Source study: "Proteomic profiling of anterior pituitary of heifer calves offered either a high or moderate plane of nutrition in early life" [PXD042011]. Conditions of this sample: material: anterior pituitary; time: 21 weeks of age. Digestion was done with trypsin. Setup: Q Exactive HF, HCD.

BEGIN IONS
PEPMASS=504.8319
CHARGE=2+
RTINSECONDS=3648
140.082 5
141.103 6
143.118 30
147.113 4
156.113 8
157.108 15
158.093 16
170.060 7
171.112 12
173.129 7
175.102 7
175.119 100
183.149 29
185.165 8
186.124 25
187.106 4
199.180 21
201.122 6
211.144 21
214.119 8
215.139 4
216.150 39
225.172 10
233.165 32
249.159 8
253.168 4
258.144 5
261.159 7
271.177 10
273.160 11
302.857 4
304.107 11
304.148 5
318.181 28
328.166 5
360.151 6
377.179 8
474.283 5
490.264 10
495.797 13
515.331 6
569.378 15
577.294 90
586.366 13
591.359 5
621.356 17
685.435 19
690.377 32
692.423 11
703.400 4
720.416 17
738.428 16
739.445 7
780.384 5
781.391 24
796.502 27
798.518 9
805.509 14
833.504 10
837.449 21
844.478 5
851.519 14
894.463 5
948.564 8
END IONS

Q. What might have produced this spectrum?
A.
1. IPIVAGIVAR: confident, 99%

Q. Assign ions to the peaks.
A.
157.11 y1-H2O
158.09 y1-NH3
175.12 y1
183.15 a2
211.14 b2
515.33 y5
586.37 y6
685.44 y7
798.52 y8
Further peaks fit a co-eluting peptide: RLFGFVLR, charge 2, m/z 504.31; its peaks: b4 474.28, y5 591.36, b6 720.42, y6 738.43, b7 833.50, y7 851.52